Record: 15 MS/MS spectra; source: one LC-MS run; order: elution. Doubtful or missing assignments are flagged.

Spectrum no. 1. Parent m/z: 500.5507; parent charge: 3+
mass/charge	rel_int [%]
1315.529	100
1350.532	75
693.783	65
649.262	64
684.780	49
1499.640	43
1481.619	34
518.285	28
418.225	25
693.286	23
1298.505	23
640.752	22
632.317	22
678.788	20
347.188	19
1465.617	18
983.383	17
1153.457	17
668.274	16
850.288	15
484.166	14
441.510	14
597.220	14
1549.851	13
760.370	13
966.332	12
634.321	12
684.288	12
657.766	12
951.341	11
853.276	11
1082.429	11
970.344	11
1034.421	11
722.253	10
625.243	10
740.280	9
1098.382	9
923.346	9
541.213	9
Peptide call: IASGNGSEQDVAEAK with an aluminium ion in place of three protons (+23.958 Da) (unlocalised)
Probability: 90%
Source protein: ATP synthase subunit delta, mitochondrial (PDIGIT_LOCUS7522, A0A9W4XVF5); Protein's organism: Periconia digitata; Precursor neutral mass: 1498.630 Da
Explained peaks: y3+ at 347.19, y4+ at 418.23, y6+ at 632.32, y13-H2O++ at 649.26, y14-H2O++ at 684.78, y14++ at 693.78, b8-H2O+ at 722.25, b8+ at 740.28, y7+ at 760.37, b10-NH3+ at 966.33, b10+ at 983.38, b11+ at 1082.43, b12+ at 1153.46, y13-NH3+ at 1298.51, y13+ at 1315.53, parent+ at 1499.64

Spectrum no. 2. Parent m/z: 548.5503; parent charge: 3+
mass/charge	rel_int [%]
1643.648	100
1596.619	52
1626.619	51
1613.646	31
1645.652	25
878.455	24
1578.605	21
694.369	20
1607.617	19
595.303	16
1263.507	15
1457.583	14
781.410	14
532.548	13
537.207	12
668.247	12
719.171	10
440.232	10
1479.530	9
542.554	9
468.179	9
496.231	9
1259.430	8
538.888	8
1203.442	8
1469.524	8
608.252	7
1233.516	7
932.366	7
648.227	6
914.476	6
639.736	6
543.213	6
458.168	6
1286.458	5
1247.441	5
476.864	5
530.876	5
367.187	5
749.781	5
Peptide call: none found
Precursor neutral mass: 1642.629 Da

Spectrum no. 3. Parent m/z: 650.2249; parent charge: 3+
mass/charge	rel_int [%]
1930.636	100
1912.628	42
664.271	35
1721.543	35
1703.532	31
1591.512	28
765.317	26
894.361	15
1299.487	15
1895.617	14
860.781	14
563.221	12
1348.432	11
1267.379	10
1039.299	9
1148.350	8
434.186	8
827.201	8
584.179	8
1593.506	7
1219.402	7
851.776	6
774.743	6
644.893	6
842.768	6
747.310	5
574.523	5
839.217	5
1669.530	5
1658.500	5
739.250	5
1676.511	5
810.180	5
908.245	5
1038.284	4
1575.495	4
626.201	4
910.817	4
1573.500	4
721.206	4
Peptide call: EVEDEEAAEETTEGDDK plus an iron(III) ion in place of three protons (+52.911 Da), site not determined
Probability: 40%
Next best: anything else, probability 60%
Precursor neutral mass: 1947.653 Da
Explained peaks: y4+ at 434.19, y5+ at 563.22, y6+ at 664.27, y7-H2O+ at 747.31, y7+ at 765.32, y15-H2O++ at 851.78, y15++ at 860.78, y8+ at 894.36, b11-H2O+ at 1267.38, y14-H2O+ at 1573.50, y14+ at 1591.51, b15-H2O+ at 1669.53, y15-NH3+ at 1703.53

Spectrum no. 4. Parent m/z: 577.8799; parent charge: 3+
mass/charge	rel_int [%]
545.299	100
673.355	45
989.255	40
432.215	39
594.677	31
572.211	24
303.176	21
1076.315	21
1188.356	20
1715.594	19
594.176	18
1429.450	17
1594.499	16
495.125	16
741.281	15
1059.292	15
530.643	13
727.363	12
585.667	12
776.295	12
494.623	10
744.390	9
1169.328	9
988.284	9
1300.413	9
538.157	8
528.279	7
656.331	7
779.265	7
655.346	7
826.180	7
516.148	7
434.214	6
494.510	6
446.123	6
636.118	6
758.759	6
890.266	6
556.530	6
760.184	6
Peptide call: YSDNPEGGDAQLEQR + an iron(III) ion in place of three protons (+52.911 Da) (site open)
Probability: 40%
Next best: anything else, probability 60%
Precursor neutral mass: 1730.618 Da
Explained peaks: y2+ at 303.18, y3+ at 432.22, y4-NH3+ at 528.28, y4+ at 545.30, parent-NH3+++ at 572.21, y5-H2O+ at 655.35, y5-NH3+ at 656.33, y5+ at 673.36, y6-NH3+ at 727.36, y6+ at 744.39, b11-H2O+ at 1169.33, b12+ at 1300.41, b13+ at 1429.45

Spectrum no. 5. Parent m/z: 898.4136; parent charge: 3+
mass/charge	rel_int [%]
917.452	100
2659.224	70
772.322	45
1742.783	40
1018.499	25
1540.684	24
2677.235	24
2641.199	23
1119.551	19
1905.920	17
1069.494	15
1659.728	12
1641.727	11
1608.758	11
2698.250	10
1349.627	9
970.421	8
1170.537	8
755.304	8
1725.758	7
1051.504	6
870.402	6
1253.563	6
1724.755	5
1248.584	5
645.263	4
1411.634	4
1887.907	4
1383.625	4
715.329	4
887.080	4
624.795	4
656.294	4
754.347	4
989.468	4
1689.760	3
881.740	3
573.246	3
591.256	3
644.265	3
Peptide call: PMTNAEQP[Oxidation]TVTTGTETTPADTTSTPK
Probability: 70%
Next best: PM[Oxidation]TNAEQPTVTTGTETTPADTTSTPK, probability 15%
Localization is not certain.
Source protein: AMP-activated protein kinase glycogen-binding domain-containing protein (PDIGIT_LOCUS15635, A0A9W4USU9); Protein's organism: Periconia digitata; Precursor neutral mass: 2692.219 Da
Explained peaks (first sequence): int PADTTS at 573.25, y12++ at 624.80, b6+ at 644.27, y15++ at 754.35, b7-NH3+ at 755.30, b7+ at 772.32, y9+ at 917.45, y10+ at 1018.50, y11+ at 1119.55, y12+ at 1248.58, y13+ at 1349.63, y16+ at 1608.76

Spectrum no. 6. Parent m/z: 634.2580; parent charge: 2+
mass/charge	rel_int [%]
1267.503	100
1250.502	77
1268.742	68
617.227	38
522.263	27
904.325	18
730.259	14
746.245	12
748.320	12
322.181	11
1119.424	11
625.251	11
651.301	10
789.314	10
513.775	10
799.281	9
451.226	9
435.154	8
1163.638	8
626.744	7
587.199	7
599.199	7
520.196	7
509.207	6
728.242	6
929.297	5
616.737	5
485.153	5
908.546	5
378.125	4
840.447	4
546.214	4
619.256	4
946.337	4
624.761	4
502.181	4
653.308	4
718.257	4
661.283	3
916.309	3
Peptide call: SYIDNEAEFR and an aluminium ion in place of three protons (+23.958 Da), position not fixed by the fragments
Probability: 90%
Source protein: Transaldolase (PDIGIT_LOCUS14027, A0A9W4UTG1); Protein's organism: Periconia digitata; Precursor neutral mass: 1266.501 Da
Explained peaks: y2+ at 322.18, y3+ at 451.23, b4-H2O+ at 485.15, y8++ at 509.21, y4+ at 522.26, b5-H2O+ at 599.20, parent-H2O++ at 625.25, y5+ at 651.30, a6+ at 718.26, b6-H2O+ at 728.24, b6+ at 746.25, y6-NH3+ at 748.32, b7-H2O+ at 799.28, y7+ at 904.33, b8-NH3+ at 929.30, b8+ at 946.34, parent+ at 1267.50

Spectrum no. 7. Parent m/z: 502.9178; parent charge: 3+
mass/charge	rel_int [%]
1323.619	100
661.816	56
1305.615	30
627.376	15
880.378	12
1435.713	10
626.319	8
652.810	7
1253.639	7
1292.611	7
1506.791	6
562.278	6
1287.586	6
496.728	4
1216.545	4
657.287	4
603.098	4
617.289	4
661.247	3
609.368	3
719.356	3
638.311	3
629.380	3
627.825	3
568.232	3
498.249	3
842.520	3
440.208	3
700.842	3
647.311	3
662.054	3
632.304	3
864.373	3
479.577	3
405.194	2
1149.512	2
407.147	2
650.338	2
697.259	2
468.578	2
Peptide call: AIAELNSKPILER with an iron(III) ion in place of three protons (+52.911 Da) (unlocalised)
Probability: 25%
Next best: anything else, probability 75%
Precursor neutral mass: 1505.732 Da
Explained peaks: y5-H2O+ at 609.37, y10-H2O++ at 617.29, y5+ at 627.38, y11-H2O++ at 652.81, y11++ at 661.82, y7+ at 842.52, b8+ at 880.38, y11-NH3+ at 1305.62, y12+ at 1435.71

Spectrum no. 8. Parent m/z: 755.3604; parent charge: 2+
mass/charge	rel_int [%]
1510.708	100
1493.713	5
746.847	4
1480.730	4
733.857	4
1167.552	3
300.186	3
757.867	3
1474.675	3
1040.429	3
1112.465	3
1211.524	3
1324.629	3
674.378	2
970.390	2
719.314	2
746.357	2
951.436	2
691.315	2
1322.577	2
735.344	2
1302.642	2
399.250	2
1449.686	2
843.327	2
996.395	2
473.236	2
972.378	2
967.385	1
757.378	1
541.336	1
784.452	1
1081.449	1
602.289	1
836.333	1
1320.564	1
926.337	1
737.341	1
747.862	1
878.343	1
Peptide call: unidentified
Precursor neutral mass: 1508.706 Da

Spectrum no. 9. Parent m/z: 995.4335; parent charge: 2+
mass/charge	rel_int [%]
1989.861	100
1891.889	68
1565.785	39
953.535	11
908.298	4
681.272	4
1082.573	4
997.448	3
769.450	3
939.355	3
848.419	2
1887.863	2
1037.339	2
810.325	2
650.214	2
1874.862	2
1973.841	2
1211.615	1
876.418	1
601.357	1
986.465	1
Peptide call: T[Phospho]GGEPQEEEPSPAGGVGALK
Probability: 90%
Mods: phosphorylation on T1; Elemental formula: C80H129N22O35P; Cleavages seen: 7 of 19; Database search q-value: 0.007; Source protein: Actin binding protein (PDIGIT_LOCUS5228, A0A9W4XHU7); Protein's organism: Periconia digitata; Precursor neutral mass: 1988.852 Da
Explained peaks: y7+ at 601.36, b6+ at 650.21, b7-H3PO4+ at 681.27, y9+ at 769.45, b8-H3PO4+ at 810.33, y18++ at 876.42, b8+ at 908.30, b9-H3PO4+ at 939.36, y11+ at 953.54, b9+ at 1037.34, y12+ at 1082.57, y13+ at 1211.62, parent+ at 1989.86

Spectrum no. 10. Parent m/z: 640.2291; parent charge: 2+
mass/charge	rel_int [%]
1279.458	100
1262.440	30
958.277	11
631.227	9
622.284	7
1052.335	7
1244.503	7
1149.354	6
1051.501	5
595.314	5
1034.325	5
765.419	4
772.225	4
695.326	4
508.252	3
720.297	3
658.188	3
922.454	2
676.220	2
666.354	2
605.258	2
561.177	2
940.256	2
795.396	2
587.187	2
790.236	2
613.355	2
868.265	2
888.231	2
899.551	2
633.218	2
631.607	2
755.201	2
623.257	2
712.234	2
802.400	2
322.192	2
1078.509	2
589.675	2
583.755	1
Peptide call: LNFDDNADFR plus an iron(III) ion in place of three protons (+52.911 Da), site not determined
Probability: 90%
Source protein: Succinate--CoA ligase [ADP-forming] subunit beta, mitochondrial (PDIGIT_LOCUS13543, A0A9W4UTC5); Protein's organism: Periconia digitata; Precursor neutral mass: 1278.444 Da
Explained peaks: y2+ at 322.19, y4+ at 508.25, parent-H2O++ at 631.23, b6+ at 772.23, y6+ at 790.24, y7-NH3+ at 888.23, b8-H2O+ at 940.26, b8+ at 958.28, y8-H2O+ at 1034.33, y8+ at 1052.34, y9-NH3+ at 1149.35, parent+ at 1279.46

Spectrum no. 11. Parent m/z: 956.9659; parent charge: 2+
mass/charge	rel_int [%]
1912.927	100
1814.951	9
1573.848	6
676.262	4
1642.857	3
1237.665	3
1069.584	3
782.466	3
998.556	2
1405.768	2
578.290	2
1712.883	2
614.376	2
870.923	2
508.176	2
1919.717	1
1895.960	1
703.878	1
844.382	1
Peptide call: TAS[Phospho]PAPAPAASEPAPSLVAK
Probability: 90%
Mods: phosphorylation on S3; Elemental formula: C81H134N21O30P; Cleavages seen: 8 of 19; Source protein: Uncharacterized protein (PDIGIT_LOCUS2303, A0A9W4XEZ2); Protein's organism: Periconia digitata; Precursor neutral mass: 1911.917 Da
Explained peaks: b5+ at 508.18, b7-H3PO4+ at 578.29, y6+ at 614.38, b7+ at 676.26, y8+ at 782.47, y18++ at 870.92, y10+ at 998.56, y11+ at 1069.58, y13+ at 1237.67, y15+ at 1405.77, y17+ at 1573.85, y18-H3PO4+ at 1642.86, parent+ at 1912.93

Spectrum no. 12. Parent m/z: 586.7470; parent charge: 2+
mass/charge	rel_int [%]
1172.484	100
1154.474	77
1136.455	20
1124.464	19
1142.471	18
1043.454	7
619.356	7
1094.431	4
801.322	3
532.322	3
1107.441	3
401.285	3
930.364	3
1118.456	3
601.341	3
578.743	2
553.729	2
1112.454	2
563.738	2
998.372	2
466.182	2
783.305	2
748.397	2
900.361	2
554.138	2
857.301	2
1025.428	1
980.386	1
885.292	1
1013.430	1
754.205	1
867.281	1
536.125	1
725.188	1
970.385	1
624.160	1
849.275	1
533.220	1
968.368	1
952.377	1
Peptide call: ELEESMLLR with an iron(III) ion in place of three protons (+52.911 Da); the site is not settled
Probability: 40%
Next best: anything else, probability 60%
Precursor neutral mass: 1171.479 Da
Explained peaks: y3+ at 401.29, y4+ at 532.32, b4-H2O+ at 536.13, b4+ at 554.14, y5-H2O+ at 601.34, y5+ at 619.36, b6-H2O+ at 754.21, y6-H2O+ at 783.31, y6+ at 801.32, a7+ at 857.30, b7-H2O+ at 867.28, b7+ at 885.29, y7+ at 930.36, a8+ at 970.39, b8+ at 998.37, y8-H2O+ at 1025.43, y8+ at 1043.45, parent+ at 1172.48

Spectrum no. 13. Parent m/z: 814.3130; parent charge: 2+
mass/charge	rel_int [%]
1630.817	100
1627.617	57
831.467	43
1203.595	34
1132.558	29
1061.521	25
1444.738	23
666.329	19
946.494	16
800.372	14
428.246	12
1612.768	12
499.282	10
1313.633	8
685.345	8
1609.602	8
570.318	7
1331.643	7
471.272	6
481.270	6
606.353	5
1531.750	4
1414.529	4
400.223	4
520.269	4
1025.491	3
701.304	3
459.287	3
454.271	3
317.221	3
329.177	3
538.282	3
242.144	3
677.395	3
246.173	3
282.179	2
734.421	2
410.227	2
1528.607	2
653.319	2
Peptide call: VDEAMNVYDEYVK and an iron(III) ion in place of three protons (+52.911 Da), position not fixed by the fragments
Probability: 40%
Next best: anything else, probability 60%
Precursor neutral mass: 1626.611 Da
Explained peaks: y4-H2O+ at 520.27, y4+ at 538.28, y5+ at 653.32, parent+ at 1627.62

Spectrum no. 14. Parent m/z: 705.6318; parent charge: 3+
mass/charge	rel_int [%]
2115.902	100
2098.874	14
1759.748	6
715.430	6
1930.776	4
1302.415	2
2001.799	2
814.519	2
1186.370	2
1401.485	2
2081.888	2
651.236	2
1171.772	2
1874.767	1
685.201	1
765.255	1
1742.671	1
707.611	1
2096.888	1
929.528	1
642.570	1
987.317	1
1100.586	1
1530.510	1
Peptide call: LAGDPC[Carbamidomethyl]NAYGNDVEVLNLK with an iron(III) ion in place of three protons (+52.911 Da) (unlocalised)
Probability: 40%
Next best: anything else, probability 60%
Precursor neutral mass: 2113.874 Da
Explained peaks: y6+ at 715.43, y8+ at 929.53, y10+ at 1100.59, b11+ at 1186.37, y17+ at 1930.78, y18+ at 2001.80

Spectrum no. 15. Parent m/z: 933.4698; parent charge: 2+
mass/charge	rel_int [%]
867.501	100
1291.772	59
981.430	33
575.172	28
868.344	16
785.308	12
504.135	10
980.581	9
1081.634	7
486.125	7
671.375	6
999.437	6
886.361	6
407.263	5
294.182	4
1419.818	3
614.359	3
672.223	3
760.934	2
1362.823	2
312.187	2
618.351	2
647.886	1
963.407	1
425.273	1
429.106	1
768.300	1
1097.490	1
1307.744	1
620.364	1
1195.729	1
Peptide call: C[Pyro-carbamidomethyl]SDTGAPITIPVGPATLGR
Probability: 70%
Next best: anything else, probability 30%
Precursor neutral mass: 1864.925 Da
Explained peaks: int PIT at 312.19, int PITI at 425.27, b4-H2O+ at 429.11, b5-H2O+ at 486.13, b5+ at 504.14, b6+ at 575.17, y6+ at 614.36, y7+ at 671.38, b7+ at 672.22, y16++ at 760.93, b8+ at 785.31, y9+ at 867.50, b9-H2O+ at 868.34, b9+ at 886.36, y10+ at 980.58, b10-H2O+ at 981.43, b10+ at 999.44, y11+ at 1081.63, y13+ at 1291.77, y14+ at 1362.82, y15+ at 1419.82

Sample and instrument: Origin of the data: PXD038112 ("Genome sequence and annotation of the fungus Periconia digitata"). Taxonomy: Periconia digitata. Cleavage enzyme: trypsin. Data were collected on timsTOF Pro.